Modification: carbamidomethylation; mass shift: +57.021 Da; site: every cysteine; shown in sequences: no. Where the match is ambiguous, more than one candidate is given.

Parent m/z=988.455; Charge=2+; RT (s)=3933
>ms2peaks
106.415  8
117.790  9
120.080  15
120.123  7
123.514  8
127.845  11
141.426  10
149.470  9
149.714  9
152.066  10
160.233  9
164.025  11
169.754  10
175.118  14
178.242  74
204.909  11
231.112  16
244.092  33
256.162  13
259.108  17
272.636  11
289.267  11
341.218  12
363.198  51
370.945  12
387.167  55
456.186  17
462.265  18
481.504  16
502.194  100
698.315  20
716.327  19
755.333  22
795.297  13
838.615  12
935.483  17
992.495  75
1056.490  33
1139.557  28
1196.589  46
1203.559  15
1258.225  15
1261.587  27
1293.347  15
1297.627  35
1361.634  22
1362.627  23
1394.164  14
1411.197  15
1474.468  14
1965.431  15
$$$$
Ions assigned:
y1 +R 175.118
y3 +ST 363.198
y4 +V 462.265
y9 1056.490
y10 +F 1203.559
y12 +TG 1361.634
b2 +[Glu->pyro-Glu]-EF 259.108
b3 +Q 387.167
b4 +D 502.194
b6 +LT 716.327
y9-CH4SO 992.495
y10-CH4SO 1139.557
y11-CH4SO 1196.589
y12-CH4SO 1297.627
b6-H2O 698.315
b7-H2O 755.333
a2 231.112
imm F 120.080
y12 isotope 1362.627
Best match: [Glu->pyro-Glu]-EFQDLTGFGGFM[Oxidation]WVSTR
Conf.: 0.60
Other candidates: [Glu->pyro-Glu]-EFQDLTGFGGFMW[Oxidation]VSTR, 0.15
The site of the modification is ambiguous.

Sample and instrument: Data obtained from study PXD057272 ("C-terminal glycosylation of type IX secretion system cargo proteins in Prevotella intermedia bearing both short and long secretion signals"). Sample source (organism): Prevotella intermedia ATCC 25611 = DSM 20706. Digestion: trypsin. The spectra were recorded on Orbitrap Fusion Lumos.